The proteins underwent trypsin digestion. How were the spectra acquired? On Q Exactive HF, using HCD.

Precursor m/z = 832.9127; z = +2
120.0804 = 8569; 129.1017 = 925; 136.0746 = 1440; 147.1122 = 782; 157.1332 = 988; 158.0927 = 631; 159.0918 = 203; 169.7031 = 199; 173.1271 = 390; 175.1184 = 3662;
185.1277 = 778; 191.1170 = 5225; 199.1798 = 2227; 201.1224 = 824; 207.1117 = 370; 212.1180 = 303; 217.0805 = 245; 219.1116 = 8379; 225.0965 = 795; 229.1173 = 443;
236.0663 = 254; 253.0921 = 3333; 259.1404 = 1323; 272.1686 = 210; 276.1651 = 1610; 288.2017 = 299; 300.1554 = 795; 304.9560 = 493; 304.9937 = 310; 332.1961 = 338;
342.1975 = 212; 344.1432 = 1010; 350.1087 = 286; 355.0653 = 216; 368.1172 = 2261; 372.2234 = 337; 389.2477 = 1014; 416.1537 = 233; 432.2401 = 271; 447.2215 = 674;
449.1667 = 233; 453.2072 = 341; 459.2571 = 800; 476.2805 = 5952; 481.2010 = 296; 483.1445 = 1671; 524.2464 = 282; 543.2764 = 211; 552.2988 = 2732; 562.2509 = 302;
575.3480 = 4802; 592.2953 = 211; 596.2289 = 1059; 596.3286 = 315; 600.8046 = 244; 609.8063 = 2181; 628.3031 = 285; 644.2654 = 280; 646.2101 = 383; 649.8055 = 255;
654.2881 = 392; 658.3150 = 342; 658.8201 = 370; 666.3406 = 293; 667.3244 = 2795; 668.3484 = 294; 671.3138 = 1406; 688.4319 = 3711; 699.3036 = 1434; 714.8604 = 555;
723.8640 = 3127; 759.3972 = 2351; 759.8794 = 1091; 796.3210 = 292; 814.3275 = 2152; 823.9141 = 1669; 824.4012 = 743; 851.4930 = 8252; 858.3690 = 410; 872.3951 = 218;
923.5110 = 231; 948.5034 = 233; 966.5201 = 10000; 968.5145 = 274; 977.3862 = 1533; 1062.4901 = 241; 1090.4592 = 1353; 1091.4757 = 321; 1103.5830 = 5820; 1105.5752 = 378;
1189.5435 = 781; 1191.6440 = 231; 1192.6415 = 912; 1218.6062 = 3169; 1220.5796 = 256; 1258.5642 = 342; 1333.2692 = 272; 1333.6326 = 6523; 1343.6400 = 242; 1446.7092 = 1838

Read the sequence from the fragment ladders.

With m/z 832.9127 and charge 2+, the precursor has a neutral mass of 1663.811 Da.

The y ladder begins at 19.018 (water plus a proton) and is read from the C-terminus:
y1 175.1184: +156.1006 = R
y2 276.1651: +101.0467 = T
y3 389.2477: +113.0826 = L/I
y4 476.2805: +87.0328 = S
y5 575.3480: +99.0675 = V
y6 688.4319: +113.0839 = L/I
y7 851.4930: +163.0611 = Y
y8 966.5201: +115.0271 = D
y9 1103.5830: +137.0629 = H
y10 1218.6062: +115.0232 = D
y11 1333.6326: +115.0264 = D
y12 1446.7092: +113.0766 = L/I
Going from the last y ion to the whole peptide (MH+): 218.11 = possibly A + F (order not shown)

With a proton (1.007) as the starting point, the b ladder from the N-terminus reads:
b2 219.1116: +218.1043 = possibly A + F (order not shown)
b3 332.1961: +113.0845 = L/I
b4 447.2215: +115.0254 = D
b5 562.2509: +115.0294 = D
b6 699.3036: +137.0527 = H
b7 814.3275: +115.0239 = D
b8 977.3862: +163.0587 = Y
b10 1189.5435: +212.1573 = possibly L/I + V (order not shown)

Result: <218.1043>LDDHDYLVSLTR, incomplete where a mass is shown. Leu and Ile weigh the same, so both are written L.

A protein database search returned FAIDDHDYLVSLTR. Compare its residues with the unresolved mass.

FA accounts for the 218.1043 gap (calc. 218.106).
The peptide's calculated mass is 1663.821 Da.

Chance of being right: 99%
Explained peaks: 120.0804 Imm-F, 136.0746 Imm-Y, 157.1332 internal AI-CO, 158.0927 y1-NH3+, 173.1271 internal SL-CO, 175.1184 y1+, 185.1277 internal AI, 191.1170 a2+, 201.1224 internal SL, 219.1116 b2+, 225.0965 internal DH-CO, 229.1173 internal ID, 253.0921 internal DH, 259.1404 y2-NH3+, 276.1651 y2+, 300.1554 internal AID, 332.1961 b3+, 344.1432 internal IDD, 368.1172 internal DDH, 372.2234 y3-NH3+, 389.2477 y3+, 416.1537 internal HDY, 447.2215 b4+, 459.2571 y4-NH3+, 476.2805 y4+, 481.2010 internal IDDH, 483.1445 internal DDHD, 552.2988 y9++, 562.2509 b5+, 575.3480 y5+, 600.8046 y10-H2O++, 609.8063 y10++, 658.3150 y11-H2O++, 658.8201 y11-H2O++ M+1, 667.3244 y11++, 671.3138 a6+, 688.4319 y6+, 699.3036 b6+, 714.8604 y12-H2O++, 723.8640 y12++, 796.3210 b7-H2O+, 814.3275 b7+, 823.9141 p-H2O++, 824.4012 p-NH3++, 851.4930 y7+, 948.5034 y8-H2O+, 966.5201 y8+, 977.3862 b8+, 1103.5830 y9+, 1189.5435 b10+, 1218.6062 y10+, 1258.5642 b11-H2O+, 1333.6326 y11+, 1446.7092 y12+